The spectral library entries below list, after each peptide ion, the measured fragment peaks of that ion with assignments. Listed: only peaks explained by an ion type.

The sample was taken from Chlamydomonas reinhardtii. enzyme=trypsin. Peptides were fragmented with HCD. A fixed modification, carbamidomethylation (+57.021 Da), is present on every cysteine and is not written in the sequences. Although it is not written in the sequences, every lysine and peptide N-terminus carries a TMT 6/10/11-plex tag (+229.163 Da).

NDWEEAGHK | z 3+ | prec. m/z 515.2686
-----
376.274	1000 (y1)
459.238	821 (b2)
257.170	620 (y2(2+))
774.359	612 (b4)
110.071	606 (imm(H))
230.169	565 (cleaved tag)
645.314	444 (b3)
570.354	376 (y3)
903.401	372 (b5)
513.332	249 (y2)
285.680	220 (y3(2+))
159.091	216 (imm(W))
641.391	212 (y4)
746.364	169 (a4)
1031.459	127 (b7)
875.407	114 (a5)
974.436	110 (b6)
344.212	109 (b1)
195.087	108 (internal-GH)
321.199	98 (y4(2+))
617.319	92 (a3)
770.433	80 (y5)
167.092	79 (internal-GH-CO)
376.715	75 (y5-H2O(2+))
752.422	59 (y5-H2O)
241.081	44 (internal-EE-H2O)
899.477	40 (y6)
259.091	37 (internal-EE)
-----
Estimated probability: 99%

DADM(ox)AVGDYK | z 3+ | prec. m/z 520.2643
-----
531.260	1000 (b3)
711.385	654 (y4)
539.338	589 (y2)
678.295	585 (b4)
376.275	541 (y1)
230.170	450 (cleaved tag)
749.332	445 (b5)
136.075	327 (imm(Y))
685.334	221 (b5-CH4SO)
614.297	195 (b4-CH4SO)
654.369	147 (y3)
721.336	133 (a5)
416.233	128 (b2)
-----
Estimated probability: 99%

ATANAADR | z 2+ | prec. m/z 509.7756
-----
175.118	1000 (y1)
230.169	289 (cleaved tag)
587.332	288 (b4)
658.368	274 (b5)
844.435	211 (b7)
158.092	179 (y1-NH3)
473.290	168 (b3)
301.205	156 (b1)
273.118	131 (y2-NH3)
718.345	104 (y7)
273.211	101 (a1)
402.253	92 (b2)
729.406	89 (b6)
112.086	87 (imm(R-NH3))
630.376	82 (a5)
617.296	36 (y6)
701.413	36 (a6)
500.768	34 (prec-H2O(2+))
290.144	30 (y2)
559.337	30 (a4)
344.154	27 (y3-NH3)
432.218	27 (y4)
361.180	26 (y3)
-----
Estimated probability: 99%

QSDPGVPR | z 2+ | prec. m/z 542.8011
-----
525.312	1000 (y5)
560.285	648 (b3)
255.144	194 (y2-NH3)
230.169	128 (cleaved tag)
714.359	102 (b5)
358.227	88 (b1)
272.171	87 (y2)
175.118	71 (y1)
445.259	68 (b2)
785.431	56 (a6)
330.233	41 (a1)
813.425	38 (b6)
254.149	33 (internal-PGV)
508.286	31 (y5-NH3)
158.092	29 (y1-NH3)
155.081	26 (internal-PG)
112.087	25 (imm(R-NH3))
417.264	24 (a2)
428.259	14 (y4)
427.248	13 (b2-H2O)
-----
Estimated probability: 99%